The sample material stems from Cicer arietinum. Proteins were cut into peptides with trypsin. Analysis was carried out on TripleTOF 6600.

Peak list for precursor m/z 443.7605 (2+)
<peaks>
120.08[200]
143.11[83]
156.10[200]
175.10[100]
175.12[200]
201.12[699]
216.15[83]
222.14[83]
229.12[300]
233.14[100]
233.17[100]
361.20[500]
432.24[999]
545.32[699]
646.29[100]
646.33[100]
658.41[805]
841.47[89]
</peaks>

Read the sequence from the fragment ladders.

The precursor has m/z 443.7605 and charge 2+, which gives a neutral mass of 885.506 Da.

For the y series, read from the C-terminus and start from water plus a proton (19.018):
y1 175.12: +156.10 = R
y2 361.20: +186.08 = W
y3 432.24: +71.04 = A
y4 545.32: +113.08 = L/I
y5 658.41: +113.09 = L/I
MH+ minus the last y ion: 228.10 = possibly D + L/I, or E + V, or M + P, or N + N (order not shown)

What the steps support is [gap 228.10]LLAWR; they leave the rest open. Each L may be isoleucine.

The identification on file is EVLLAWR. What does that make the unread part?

228.10: EV, 228.111 by calculation
Total: 885.507 Da calculated, 885.506 Da from the precursor.

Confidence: very strong, 99%
Fragment assignments:
  175.12 y1 +R
  361.20 y2 +W
  432.24 y3 +A
  545.32 y4 +L
  658.41 y5 +L
  229.12 b2 +EV
  201.12 a2